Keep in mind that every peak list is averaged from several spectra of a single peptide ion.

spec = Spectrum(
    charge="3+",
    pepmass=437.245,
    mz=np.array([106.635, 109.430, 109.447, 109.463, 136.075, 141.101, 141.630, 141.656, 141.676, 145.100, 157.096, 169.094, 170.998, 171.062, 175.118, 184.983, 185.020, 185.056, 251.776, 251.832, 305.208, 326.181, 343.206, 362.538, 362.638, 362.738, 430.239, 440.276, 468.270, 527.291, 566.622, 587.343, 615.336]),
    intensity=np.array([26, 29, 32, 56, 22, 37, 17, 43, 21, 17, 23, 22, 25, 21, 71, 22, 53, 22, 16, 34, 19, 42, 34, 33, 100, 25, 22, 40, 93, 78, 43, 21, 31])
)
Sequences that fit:
  [iTRAQ8plex]-YFPAPSPAR (firm, 99%)
Modifications: an iTRAQ 8-plex tag on the N-terminus | Elemental formula: C55[13C]7H92N15[15N]O15 | Calculated mass: 1308.7133 Da | Matched intensity: 40% | Bond coverage: 6 of 8 | Protein: Reactive Intermediate Deaminase A, chloroplastic (RIDA, Q94JQ4) | Species: Arabidopsis thaliana | Order not shown by the fragments: P3-A4, P7-A8
Interpreted peaks: 136.075 -> imm. Y, 175.118 -> y1, 305.208 -> cleaved tag, 326.181 -> y3-NH3, 343.206 -> y3, 430.239 -> y4, 440.276 -> a1, 468.270 -> b1, 527.291 -> y5, 587.343 -> a2, 615.336 -> b2

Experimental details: Organism: Arabidopsis thaliana. The spectra were recorded with HCD fragmentation.